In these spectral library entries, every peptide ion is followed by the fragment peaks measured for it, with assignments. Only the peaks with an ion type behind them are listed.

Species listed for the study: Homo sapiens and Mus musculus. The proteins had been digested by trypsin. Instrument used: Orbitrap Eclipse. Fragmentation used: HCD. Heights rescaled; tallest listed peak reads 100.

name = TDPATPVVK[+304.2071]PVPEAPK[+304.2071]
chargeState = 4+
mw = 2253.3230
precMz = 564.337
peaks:
189.087(6.0) (a2+)
217.082(7.3) (b2+)
252.134(16.3) (internal PAT-H2O)
270.145(30.3) (internal PAT)
274.690(50.6) (y2++)
284.124(5.9) (internal DPA)
296.197(5.7) (internal PVV)
298.140(29.3) (internal PEA)
298.176(4.7) (internal TPV)
305.215(47.8) (whole tag)
385.172(6.0) (b4+)
423.256(8.4) (y5++)
451.320(94.6) (y1+)
466.266(8.9) (internal PATPV)
468.209(7.8) (b5-H2O+)
486.220(10.2) (b5+)
530.362(4.9) (y2-H2O+)
548.373(100.0) (y2+)
619.410(21.8) (y3+)
629.430(16.2) (internal VK[+304.2071]P)
631.445(6.0) (internal VVK[+304.2071])
682.340(4.8) (b7+)
728.498(45.7) (internal PVVK[+304.2071])
748.452(6.4) (y4+)
845.504(20.5) (y5+)
924.619(11.5) (internal PVVK[+304.2071]PV)
$$$$
Assignment confidence: confident

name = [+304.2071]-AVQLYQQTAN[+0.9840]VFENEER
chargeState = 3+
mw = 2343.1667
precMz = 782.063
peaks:
120.081(6.1) (immonium F)
136.076(52.0) (immonium Y)
158.093(2.8) (y1-NH3+)
175.119(17.2) (y1+)
244.093(4.2) (internal EN)
257.125(3.3) (internal QQ)
277.119(3.3) (internal FE)
288.119(5.6) (internal TAN[+0.9840])
292.130(8.5) (internal YQ)
304.162(13.5) (y2+)
305.215(6.2) (whole tag)
348.257(6.4) (a1+)
376.252(34.5) (b1+)
433.205(2.6) (y3+)
447.326(4.2) (a2+)
475.321(47.4) (b2+)
530.221(4.7) (y4-NH3+)
547.248(14.1) (y4+)
575.384(8.0) (a3+)
603.380(100.0) (b3+)
676.290(9.6) (y5+)
688.468(9.5) (a4+)
716.464(65.3) (b4+)
806.333(2.6) (y6-NH3+)
823.359(24.8) (y6+)
851.532(5.4) (a5+)
879.527(20.5) (b5+)
922.427(28.6) (y7+)
1007.586(6.4) (b6+)
1037.455(18.5) (y8+)
1108.491(18.4) (y9+)
1209.539(15.7) (y10+)
1319.587(3.7) (y11-H2O+)
1320.575(6.8) (y11-NH3+)
1337.597(5.2) (y11+)
1448.633(4.8) (y12-NH3+)
1465.656(2.8) (y12+)
$$$$
Assignment confidence: confident